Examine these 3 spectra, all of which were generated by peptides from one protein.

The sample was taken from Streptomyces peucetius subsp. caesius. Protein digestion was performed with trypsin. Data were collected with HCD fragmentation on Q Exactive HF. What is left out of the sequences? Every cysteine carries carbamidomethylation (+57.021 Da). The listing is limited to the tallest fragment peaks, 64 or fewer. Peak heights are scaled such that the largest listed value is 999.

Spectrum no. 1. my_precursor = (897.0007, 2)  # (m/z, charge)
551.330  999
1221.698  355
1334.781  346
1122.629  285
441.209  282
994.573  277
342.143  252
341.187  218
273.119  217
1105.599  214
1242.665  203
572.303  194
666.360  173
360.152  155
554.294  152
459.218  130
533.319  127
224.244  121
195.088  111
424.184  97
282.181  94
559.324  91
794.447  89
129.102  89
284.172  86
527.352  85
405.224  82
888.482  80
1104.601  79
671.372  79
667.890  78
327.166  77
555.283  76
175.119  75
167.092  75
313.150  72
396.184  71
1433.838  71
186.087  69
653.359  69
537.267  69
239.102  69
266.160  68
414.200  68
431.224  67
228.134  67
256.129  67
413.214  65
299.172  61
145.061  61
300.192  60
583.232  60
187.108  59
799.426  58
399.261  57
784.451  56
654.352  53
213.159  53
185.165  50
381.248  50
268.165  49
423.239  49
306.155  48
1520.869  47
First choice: SGQSVLVQVTKDPIGHK (near certain)
Assignments:
129.102  y1-H2O
145.061  b2
167.092  internal GH-CO
185.165  internal VL-CO
186.087  internal GQ
187.108  internal SV
195.088  internal GH
213.159  internal VL
228.134  internal VQ
266.160  y2-H2O
268.165  internal PIG
273.119  b3
282.181  internal SVL-H2O
284.172  y2
300.192  internal SVL
341.187  y3
342.143  b4-H2O
360.152  b4
399.261  internal SVLV
405.224  internal PIGH
431.224  a5
441.209  b5-H2O
459.218  b5
551.330  y5
554.294  b6-H2O
555.283  b6-NH3
572.303  b6
653.359  b7-H2O
654.352  b7-NH3
666.360  y6
667.890  y12^2
671.372  b7
794.447  y7
799.426  b8
888.482  precursor-NH3^2
994.573  y9
1104.601  y10-H2O
1105.599  y10-NH3
1122.629  y10
1221.698  y11
1242.665  b12
1334.781  y12
1433.838  y13
1520.869  y14

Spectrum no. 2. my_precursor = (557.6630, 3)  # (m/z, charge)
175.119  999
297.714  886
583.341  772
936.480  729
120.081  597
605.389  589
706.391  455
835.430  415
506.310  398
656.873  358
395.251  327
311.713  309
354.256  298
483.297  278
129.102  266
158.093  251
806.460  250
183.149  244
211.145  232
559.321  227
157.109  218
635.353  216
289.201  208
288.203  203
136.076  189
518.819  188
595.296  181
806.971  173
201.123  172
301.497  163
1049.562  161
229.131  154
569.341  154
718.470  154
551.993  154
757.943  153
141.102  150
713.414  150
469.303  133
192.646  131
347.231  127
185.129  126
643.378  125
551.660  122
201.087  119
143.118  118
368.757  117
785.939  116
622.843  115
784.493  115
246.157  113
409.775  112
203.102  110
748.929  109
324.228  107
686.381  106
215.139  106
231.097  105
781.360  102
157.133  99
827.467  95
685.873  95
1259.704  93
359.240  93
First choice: RRVPIITEAEFLAR (near certain)
Assignments:
120.081  F immonium
157.109  b2^2
157.133  internal LA-CO
158.093  y1-NH3
175.119  y1
183.149  internal PI-CO
185.129  internal LA
201.087  internal EA
203.102  internal TE-CO
211.145  internal PI
215.139  internal IT
229.131  y2-NH3
231.097  internal TE
246.157  y2
311.713  b5^2
324.228  internal PII
359.240  y3
395.251  b3-NH3
409.775  b7-H2O^2
483.297  b8^2
506.310  y4
518.819  b9^2
551.660  precursor-H2O^3
551.993  precursor-NH3^3
583.341  b10^2
605.389  b5-NH3
635.353  y5
656.873  b11^2
706.391  y6
713.414  b12^2
718.470  b6-NH3
748.929  b13^2
757.943  y13^2
835.430  y7
936.480  y8
1049.562  y9
1259.704  y11

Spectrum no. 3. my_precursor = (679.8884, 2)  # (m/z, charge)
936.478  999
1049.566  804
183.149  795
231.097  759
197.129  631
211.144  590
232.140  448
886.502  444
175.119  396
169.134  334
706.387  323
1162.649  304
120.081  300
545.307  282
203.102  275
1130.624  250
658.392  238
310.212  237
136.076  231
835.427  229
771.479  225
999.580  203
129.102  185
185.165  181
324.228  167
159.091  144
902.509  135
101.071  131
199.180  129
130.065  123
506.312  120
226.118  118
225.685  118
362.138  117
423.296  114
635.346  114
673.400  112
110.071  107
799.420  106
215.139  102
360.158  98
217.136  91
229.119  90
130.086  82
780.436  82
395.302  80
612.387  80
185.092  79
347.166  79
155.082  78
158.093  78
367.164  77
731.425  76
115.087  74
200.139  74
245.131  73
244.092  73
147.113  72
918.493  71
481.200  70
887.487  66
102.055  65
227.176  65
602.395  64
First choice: VPIITEAEFLAR (near certain)
Assignments:
102.055  E immonium
120.081  F immonium
158.093  y1-NH3
169.134  a2
175.119  y1
197.129  b2
310.212  b3
324.228  internal PII
395.302  a4
423.296  b4
506.312  y4
635.346  y5
706.387  y6
835.427  y7
936.478  y8
1049.566  y9
1162.649  y10
Likely also present: TEMLDLIVVDGR, charge 2, m/z 680.86; its peaks: b2 231.097, y2 232.140, y3 347.166, b3 362.138, y5 545.307, y6 658.392, y8 886.502, y9 999.580, y10 1130.624

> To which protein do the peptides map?
Rne/Rng family ribonuclease (OGH68_11815, A0ABY6I5J3).

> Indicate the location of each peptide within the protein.
RRVPIITEAEFLAR (648-661), VPIITEAEFLAR (650-661), SGQSVLVQVTKDPIGHK (757-773).

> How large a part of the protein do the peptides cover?
The protein has 1395 residues and they cover 31 of them (2%).